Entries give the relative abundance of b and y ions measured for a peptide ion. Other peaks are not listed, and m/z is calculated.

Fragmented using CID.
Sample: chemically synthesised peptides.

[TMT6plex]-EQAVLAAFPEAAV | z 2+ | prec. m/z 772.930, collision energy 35
486.256	45	y5
487.271	9	b2
558.308	5	b3
633.324	42	y6
657.377	18	b4
704.361	11	y7
841.498	18	b6
888.483	7	y9
912.535	63	b7
1058.588	4	y11
1059.604	100	b8
1285.699	1	b10

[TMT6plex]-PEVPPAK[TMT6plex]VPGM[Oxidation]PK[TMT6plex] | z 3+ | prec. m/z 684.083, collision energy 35
376.276	3	y1
387.723	1	y5^2
456.266	18	b2
473.328	13	y2
555.334	27	b3
589.371	13	b7^2
615.886	3	y7^2
620.364	3	y3
638.905	100	b8^2
651.404	17	y8^2
652.387	13	b4
677.385	9	y4
699.931	2	y9^2
715.942	23	b10^2
748.457	34	y10^2
749.440	23	b5
774.438	23	y5
789.460	5	b11^2
797.991	14	y11^2
820.477	1	b6
837.986	3	b12^2
862.513	1	y12^2
873.507	4	y6
1276.803	1	b8

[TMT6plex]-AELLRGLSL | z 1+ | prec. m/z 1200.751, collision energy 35
430.250	42	b2
543.334	54	b3
545.341	8	y5
656.418	57	b4
658.425	18	y6
771.509	100	y7
812.519	74	b5
869.541	9	b6
900.551	7	y8
982.625	19	b7
1069.657	52	b8

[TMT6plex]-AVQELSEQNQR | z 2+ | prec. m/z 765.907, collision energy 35
301.207	45	b1
303.178	5	y2
337.664	2	y5^2
400.276	49	b2
417.220	10	y3
528.334	51	b3
545.279	61	y4
615.807	1	y10^2
657.377	100	b4
674.322	14	y5
770.461	39	b5
857.493	36	b6
874.438	67	y7
986.536	55	b7
1003.480	42	y8
1114.594	39	b8
1131.539	52	y9
1228.637	13	b9
1230.607	45	y10
1356.696	16	b10

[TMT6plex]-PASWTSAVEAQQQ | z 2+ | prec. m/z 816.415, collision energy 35
275.135	9	y2
327.223	3	b1
398.260	5	b2
403.194	7	y3
474.231	11	y4
485.292	4	b3
603.273	39	y5
671.371	21	b4
702.342	16	y6
772.419	14	b5
773.379	11	y7
859.451	11	b6
860.411	12	y8
930.488	27	b7
961.458	6	y9
1029.557	100	b8
1147.538	3	y10
1158.599	43	b9
1229.636	36	b10
1234.570	4	y11
1357.695	42	b11
1485.754	6	b12

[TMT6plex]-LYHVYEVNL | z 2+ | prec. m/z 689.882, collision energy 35
246.145	3	y2
343.254	2	b1
345.213	3	y3
371.726	8	b4^2
453.258	10	b5^2
474.256	1	y4
506.318	4	b2
517.779	100	b6^2
567.313	82	b7^2
624.335	52	b8^2
637.319	5	y5
643.377	11	b3
736.388	1	y6
742.445	24	b4
873.446	1	y7
905.508	12	b5
1034.551	12	b6
1133.619	11	b7

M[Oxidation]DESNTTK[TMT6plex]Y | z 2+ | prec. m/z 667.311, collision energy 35
263.070	18	b2
392.112	22	b3
471.758	7	y6^2
479.144	18	b4
536.280	13	y7^2
539.339	47	y2
576.774	100	b8^2
593.187	20	b5
593.793	9	y8^2
640.387	69	y3
694.235	18	b6
741.434	36	y4
795.283	9	b7
855.477	33	y5
942.509	33	y6
1071.552	7	y7

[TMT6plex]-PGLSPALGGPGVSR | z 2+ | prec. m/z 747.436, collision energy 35
262.151	1	y2
315.172	11	y7^2
384.244	26	b2
497.328	46	b3
499.275	9	y11^2
515.294	11	y5
555.817	16	y12^2
572.315	13	y6
584.361	71	b4
629.337	17	y7
681.413	2	b5
742.421	3	y8
752.450	10	b6
813.458	13	y9
865.534	32	b7
910.510	100	y10
922.556	21	b8
979.577	35	b9
997.543	71	y11
1110.627	12	y12
1133.652	7	b11
1167.648	15	y13
1232.720	9	b12
1319.752	22	b13

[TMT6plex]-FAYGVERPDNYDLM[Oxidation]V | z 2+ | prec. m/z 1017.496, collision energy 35
377.239	3	b1
448.276	5	b2
526.790	1	b7^2
611.339	5	b3
632.830	21	b9^2
668.361	3	b4
689.851	4	b10^2
767.429	5	b5
770.339	1	y6
771.383	3	b11^2
829.380	100	y14^2
885.366	25	y7
896.472	9	b6
958.956	18	b14^2
982.419	2	y8
1052.573	6	b7
1138.520	3	y9
1264.652	13	b9
1267.562	1	y10
1423.652	3	y12
1586.716	2	y13
1656.786	2	b12
1657.753	3	y14
1769.870	2	b13

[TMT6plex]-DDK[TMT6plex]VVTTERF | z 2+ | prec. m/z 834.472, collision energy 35
322.187	2	y2
345.197	37	b1
376.701	2	y6^2
451.230	2	y3
460.224	9	b2
508.313	1	b5^2
552.278	2	y4
558.837	2	b6^2
604.864	28	y8^2
609.361	2	b7^2
653.325	7	y5
662.377	100	y9^2
673.882	7	b8^2
752.394	32	y6
817.482	30	b3
851.462	3	y7
916.550	4	b4
1015.619	4	b5
1208.720	6	y8
1323.747	51	y9
1346.757	2	b8

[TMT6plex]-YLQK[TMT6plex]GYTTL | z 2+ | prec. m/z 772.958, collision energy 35
393.234	20	b1
496.321	29	b4^2
497.261	4	y4
506.318	16	b2
524.831	24	b5^2
606.363	50	b6^2
634.376	31	b3
656.887	100	b7^2
707.411	91	b8^2
911.540	16	y6
991.634	5	b4
1039.599	17	y7
1048.656	3	b5
1152.683	24	y8
1211.719	5	b6
1312.767	2	b7

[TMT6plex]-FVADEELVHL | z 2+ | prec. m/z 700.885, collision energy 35
269.161	27	y2
368.229	5	y3
377.239	2	b1
476.307	2	b2
481.313	3	y4
547.344	3	b3
610.356	3	y5
635.337	100	b9^2
662.371	21	b4
739.398	8	y6
791.414	7	b5
920.456	23	b6
925.463	1	y8
1024.531	1	y9
1033.540	34	b7
1132.609	84	b8